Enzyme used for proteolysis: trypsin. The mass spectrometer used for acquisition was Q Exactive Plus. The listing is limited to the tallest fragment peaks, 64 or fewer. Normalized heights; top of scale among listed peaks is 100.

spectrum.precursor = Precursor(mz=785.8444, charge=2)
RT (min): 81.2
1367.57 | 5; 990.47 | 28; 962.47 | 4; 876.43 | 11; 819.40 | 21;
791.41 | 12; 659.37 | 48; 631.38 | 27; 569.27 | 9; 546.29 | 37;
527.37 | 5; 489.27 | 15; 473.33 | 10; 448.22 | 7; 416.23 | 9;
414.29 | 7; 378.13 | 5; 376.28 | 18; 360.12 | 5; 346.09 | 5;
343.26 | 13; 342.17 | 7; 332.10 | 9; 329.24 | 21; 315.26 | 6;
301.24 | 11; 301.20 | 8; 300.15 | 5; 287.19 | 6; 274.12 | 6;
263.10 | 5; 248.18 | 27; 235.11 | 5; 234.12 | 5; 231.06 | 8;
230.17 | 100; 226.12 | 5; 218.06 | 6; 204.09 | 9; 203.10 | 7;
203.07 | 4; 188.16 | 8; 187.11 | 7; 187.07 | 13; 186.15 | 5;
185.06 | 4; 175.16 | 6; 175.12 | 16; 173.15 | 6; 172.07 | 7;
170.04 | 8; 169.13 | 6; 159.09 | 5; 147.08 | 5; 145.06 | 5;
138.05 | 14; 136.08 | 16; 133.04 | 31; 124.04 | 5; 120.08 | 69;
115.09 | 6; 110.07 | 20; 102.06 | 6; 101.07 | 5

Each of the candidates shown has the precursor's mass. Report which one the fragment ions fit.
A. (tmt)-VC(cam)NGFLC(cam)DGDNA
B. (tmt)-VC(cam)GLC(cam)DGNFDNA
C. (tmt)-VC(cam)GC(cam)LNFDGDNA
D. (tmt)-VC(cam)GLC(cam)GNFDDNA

(tmt)-VC(cam)GLC(cam)GNFDDNA, listed as D. b and y ion matches: 3 for A, 6 for B, 5 for C and 8 for D.

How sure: 99%
Labelled peaks:
b1	329.24
b2	489.27
b3	546.29
b4	659.37
b5	819.40
b6	876.43
b7	990.47
b10	1367.57
y2-NH3	187.07
a1	301.24
a4	631.38
a5	791.41
a7	962.47
internal C(cam)GN	332.10
internal FDD	378.13
imm(F)	120.08
imm(C(cam))	133.04
tag ion	230.17